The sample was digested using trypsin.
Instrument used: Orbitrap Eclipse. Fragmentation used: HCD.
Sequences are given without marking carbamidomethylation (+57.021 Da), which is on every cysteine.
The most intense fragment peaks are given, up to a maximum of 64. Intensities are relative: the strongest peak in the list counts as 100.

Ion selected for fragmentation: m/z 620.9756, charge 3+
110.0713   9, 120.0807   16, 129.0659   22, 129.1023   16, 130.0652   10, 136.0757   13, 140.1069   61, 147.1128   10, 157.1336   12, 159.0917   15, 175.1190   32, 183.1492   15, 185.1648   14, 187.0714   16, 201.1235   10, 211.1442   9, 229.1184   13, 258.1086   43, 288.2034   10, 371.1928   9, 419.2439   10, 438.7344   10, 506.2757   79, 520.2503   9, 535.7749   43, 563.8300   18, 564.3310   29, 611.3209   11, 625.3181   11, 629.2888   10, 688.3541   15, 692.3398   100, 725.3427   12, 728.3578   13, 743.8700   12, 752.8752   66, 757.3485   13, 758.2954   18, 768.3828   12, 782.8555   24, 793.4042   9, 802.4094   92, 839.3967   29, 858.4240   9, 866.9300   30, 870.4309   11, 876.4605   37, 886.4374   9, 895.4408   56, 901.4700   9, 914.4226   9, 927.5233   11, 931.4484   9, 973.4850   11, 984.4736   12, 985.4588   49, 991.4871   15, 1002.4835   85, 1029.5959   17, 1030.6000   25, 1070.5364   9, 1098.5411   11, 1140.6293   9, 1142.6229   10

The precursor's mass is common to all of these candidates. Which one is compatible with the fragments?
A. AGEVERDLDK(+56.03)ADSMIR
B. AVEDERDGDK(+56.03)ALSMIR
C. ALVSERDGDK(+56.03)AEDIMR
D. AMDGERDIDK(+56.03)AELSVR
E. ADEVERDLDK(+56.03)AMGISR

Candidate A, AGEVERDLDK(+56.03)ADSMIR. Matched b and y ions: 18 for A, 5 for B, 3 for C, 2 for D and 3 for E.

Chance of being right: 0.90
Matched peaks:
175.12,y1
288.20,y2
419.24,y3
506.28,y4
692.34,y6
876.46,y7
438.73,y7 2+
991.49,y8
688.35,y11 2+
752.88,y12 2+
802.41,y13 2+
866.93,y14 2+
895.44,y15 2+
129.07,b2
258.11,b3
757.35,b7
870.43,b8
985.46,b9
973.49,y8-H2O
743.87,y12-H2O 2+
793.40,y13-H2O 2+
858.42,y14-NH3 2+
886.44,y15-H2O 2+
187.07,internal GE
201.12,internal EV-CO
229.12,internal EV
371.19,internal DK(+56.03)A